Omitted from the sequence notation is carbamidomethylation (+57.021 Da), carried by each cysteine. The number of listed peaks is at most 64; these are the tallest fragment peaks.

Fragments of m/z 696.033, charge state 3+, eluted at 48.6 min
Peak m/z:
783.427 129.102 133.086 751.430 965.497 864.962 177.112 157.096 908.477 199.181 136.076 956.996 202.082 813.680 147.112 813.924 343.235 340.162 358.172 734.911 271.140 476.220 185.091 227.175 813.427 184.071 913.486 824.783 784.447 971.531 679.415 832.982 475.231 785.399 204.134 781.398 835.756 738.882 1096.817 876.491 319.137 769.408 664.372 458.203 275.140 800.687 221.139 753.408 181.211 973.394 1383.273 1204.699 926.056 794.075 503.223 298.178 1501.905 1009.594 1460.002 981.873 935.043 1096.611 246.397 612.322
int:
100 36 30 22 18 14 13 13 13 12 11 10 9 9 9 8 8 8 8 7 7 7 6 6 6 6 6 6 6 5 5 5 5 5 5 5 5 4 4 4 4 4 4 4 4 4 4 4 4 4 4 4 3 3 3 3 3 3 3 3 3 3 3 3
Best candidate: GVNSYPSLFIFRSGM[+15.9949]APVK
Est. probability: 90%
Modifications: oxidation on M15
Formula: C96H148N24O26S
Matched intensity: 56%
Protein: DnaJ homolog subfamily C member 10 (DNAJC10, Q8IXB1)
Position in protein: 197-215
Protein's organism: Homo sapiens
Observed mass: 2085.077 Da
Stretches of unproven order: G1-V2, S7-A16, P17-V18
Marked peaks: y14²⁺ at 783.43, a2 at 129.10, y14-CH4SO²⁺ at 751.43, y17²⁺ at 965.50, y15²⁺ at 864.96, b2 at 157.10, y16²⁺ at 908.48, Y immonium at 136.08, y17-NH3²⁺ at 957.00, internal NS at 202.08, y1 at 147.11, y3 at 343.24, b4-H2O at 340.16, b4 at 358.17, y13²⁺ at 734.91, b3 at 271.14, internal PS at 185.09, internal NS-H2O at 184.07, b5-H2O at 503.22, internal PSL at 298.18

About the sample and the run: Source organism: Homo sapiens. The proteins were cleaved with trypsin. Fragmentation by HCD.